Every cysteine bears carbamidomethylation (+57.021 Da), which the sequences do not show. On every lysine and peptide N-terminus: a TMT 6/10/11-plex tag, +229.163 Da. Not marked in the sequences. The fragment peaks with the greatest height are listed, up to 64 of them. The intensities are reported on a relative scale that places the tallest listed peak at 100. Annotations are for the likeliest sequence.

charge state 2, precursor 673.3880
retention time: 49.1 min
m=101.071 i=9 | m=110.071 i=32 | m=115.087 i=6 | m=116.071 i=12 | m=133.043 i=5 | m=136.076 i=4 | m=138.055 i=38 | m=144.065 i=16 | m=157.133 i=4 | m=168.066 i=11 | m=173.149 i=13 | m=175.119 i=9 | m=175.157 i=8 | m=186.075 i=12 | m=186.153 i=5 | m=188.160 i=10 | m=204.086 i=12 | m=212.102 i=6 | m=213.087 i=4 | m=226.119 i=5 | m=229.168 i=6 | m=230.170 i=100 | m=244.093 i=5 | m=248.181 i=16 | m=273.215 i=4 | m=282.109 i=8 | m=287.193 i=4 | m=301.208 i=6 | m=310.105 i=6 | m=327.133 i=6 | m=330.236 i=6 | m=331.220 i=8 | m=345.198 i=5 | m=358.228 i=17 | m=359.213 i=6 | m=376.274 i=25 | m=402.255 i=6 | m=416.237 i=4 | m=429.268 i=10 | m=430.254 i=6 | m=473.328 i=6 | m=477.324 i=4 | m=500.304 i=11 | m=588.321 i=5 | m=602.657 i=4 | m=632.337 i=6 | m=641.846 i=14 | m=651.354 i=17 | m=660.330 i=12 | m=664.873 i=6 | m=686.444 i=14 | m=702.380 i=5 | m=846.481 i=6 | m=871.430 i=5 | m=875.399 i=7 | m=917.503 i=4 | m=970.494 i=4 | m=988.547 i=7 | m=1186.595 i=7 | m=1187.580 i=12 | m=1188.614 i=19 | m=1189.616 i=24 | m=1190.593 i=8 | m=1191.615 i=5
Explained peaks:
| m/z | ion |
|---|---|
| 376.274 | y_1 +K |
| 686.444 | y_4 +PNV |
| 846.481 | y_5 +C |
| 917.503 | y_6 +A |
| 988.547 | y_7 +A |
| 358.228 | b_1 +Q |
| 429.268 | b_2 +A |
| 500.304 | b_3 +A |
| 660.330 | b_4 +C |
| 871.430 | b_6 +PN |
| 970.494 | b_7 +V |
| 330.236 | a_1 |
| 632.337 | a_4 |
| 664.873 | prec-NH3(2+) |
| 101.071 | imm. Q |
| 133.043 | imm. C(cam) |
| 230.170 | intact tag |
Ranking:
1. QAACPNVK: 0.99
Modifications: only the fixed ones
Chemical formula: C52[13C]8H102N14[15N]2O16S
Calculated monoisotopic mass: 1344.7590 Da
Explained intensity: 36%
Neutral mass: 1344.761 Da
Termini: one end was not made by the enzyme

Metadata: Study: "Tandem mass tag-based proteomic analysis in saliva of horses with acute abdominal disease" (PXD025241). Sample: Equus caballus. Conditions of this sample: material: saliva; mixed conditions: acute abdominal disease and healthy horses with pooled internal standard. The digest was prepared with trypsin. Tandem mass spectra were obtained on Q Exactive Plus.